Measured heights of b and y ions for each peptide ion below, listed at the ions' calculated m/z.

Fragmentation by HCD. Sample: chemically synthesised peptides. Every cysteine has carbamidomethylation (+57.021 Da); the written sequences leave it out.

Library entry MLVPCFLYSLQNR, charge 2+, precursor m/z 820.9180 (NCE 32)
175.1190 8 "y1"
245.1318 88 "b2"
289.1619 4 "y2"
344.2002 10 "b3"
417.2205 7 "y3"
530.3045 5 "y4"
617.3365 29 "y5"
649.3215 34 "y10²⁺"
698.8557 5 "y11²⁺"
748.3521 4 "b6"
780.3999 41 "y6"
893.4839 27 "y7"
1040.5524 41 "y8"
1200.5830 23 "y9"
1297.6357 100 "y10"
1396.7042 5 "y11"

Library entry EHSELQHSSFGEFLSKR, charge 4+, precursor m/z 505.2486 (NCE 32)
175.1190 45 "y1"
252.1686 11 "y4²⁺"
267.1088 37 "b2"
303.2139 7 "y2"
325.7029 37 "y5²⁺"
390.2459 100 "y3"
432.2228 6 "y11³⁺"
492.2691 6 "y8²⁺"
503.3300 59 "y4"
579.3011 41 "y10²⁺"
584.6285 11 "y15³⁺"
596.2675 10 "b5"
620.2731 10 "b11²⁺"
647.8306 19 "y11²⁺"
650.3984 38 "y5"
684.7944 31 "b12²⁺"
724.3260 9 "b6"
779.4410 9 "y6"
836.4625 24 "y7"

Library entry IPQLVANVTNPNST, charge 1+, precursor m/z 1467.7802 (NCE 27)
211.1441 1 "b2"
339.2027 17 "b3"
418.1932 27 "y4"
452.2867 12 "b4"
532.2361 10 "y5"
551.3552 27 "b5"
622.3923 25 "b6"
633.2839 5 "y6"
732.3522 3 "y7"
736.4352 32 "b7"
835.5036 71 "b8"
846.3952 11 "y8"
917.4323 13 "y9"
936.5513 31 "b9"
1016.5007 8 "y10"
1050.5942 100 "b10"
1129.5848 3 "y11"
1147.6470 4 "b11"
1257.6433 3 "y12"
1261.6899 8 "b12"
1348.7219 9 "b13"
1354.6962 6 "y13"

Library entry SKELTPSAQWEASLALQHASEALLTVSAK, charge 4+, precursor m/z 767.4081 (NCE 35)
147.1128 100 "y1"
173.0921 14 "b3²⁺"
216.1343 61 "b2"
218.1499 33 "y2"
280.1579 13 "b5²⁺"
305.1819 72 "y3"
345.1768 30 "b3"
404.2504 32 "y4"
407.7189 15 "b8²⁺"
458.2609 36 "b4"
505.2980 47 "y5"
559.3086 85 "b5"
613.8406 43 "y12²⁺"
618.3821 39 "y6"
743.3934 17 "b7"
769.9305 27 "y15²⁺"
779.3887 14 "b22³⁺"
802.5033 17 "y8"
814.4305 36 "b8"
826.4725 14 "y16²⁺"
869.9885 15 "y17²⁺"
905.5071 41 "y18²⁺"
921.4835 26 "b26³⁺"
942.4891 52 "b9"
970.0284 22 "y19²⁺"
1018.5779 39 "y10"
1089.6150 45 "y11"
1128.5684 19 "b10"
1226.6740 51 "y12"
1354.7325 21 "y13"